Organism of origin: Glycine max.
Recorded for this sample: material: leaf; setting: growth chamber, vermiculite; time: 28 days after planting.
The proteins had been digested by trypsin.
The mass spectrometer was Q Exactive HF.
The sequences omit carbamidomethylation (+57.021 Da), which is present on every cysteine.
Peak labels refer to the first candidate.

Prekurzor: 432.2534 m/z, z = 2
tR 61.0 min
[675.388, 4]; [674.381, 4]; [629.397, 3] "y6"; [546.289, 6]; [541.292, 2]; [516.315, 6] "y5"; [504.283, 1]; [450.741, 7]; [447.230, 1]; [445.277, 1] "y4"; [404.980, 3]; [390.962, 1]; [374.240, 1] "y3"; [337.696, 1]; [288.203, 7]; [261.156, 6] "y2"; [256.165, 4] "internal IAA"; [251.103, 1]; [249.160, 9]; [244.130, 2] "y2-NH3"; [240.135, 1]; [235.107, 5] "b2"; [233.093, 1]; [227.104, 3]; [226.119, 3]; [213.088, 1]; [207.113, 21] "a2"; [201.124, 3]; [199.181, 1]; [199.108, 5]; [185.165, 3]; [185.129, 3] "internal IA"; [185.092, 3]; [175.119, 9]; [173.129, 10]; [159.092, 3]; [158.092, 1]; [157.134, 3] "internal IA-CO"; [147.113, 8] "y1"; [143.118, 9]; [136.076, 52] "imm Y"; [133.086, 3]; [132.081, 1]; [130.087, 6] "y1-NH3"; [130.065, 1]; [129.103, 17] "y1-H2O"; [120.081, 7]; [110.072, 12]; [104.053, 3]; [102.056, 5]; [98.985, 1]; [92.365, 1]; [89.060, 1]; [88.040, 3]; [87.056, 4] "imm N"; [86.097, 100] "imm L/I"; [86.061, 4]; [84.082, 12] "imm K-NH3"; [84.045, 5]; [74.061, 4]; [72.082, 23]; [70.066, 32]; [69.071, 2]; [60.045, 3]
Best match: AYIAALNK - 0.99
Formula: C40H66N10O11
Monoisotopic mass: 862.4913 Da
Precursor error: +1.1 ppm
Share of listed intensity explained: 54%
Bonds covered: 6 of 7
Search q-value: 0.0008
Residues the ladder does not order: A1-Y2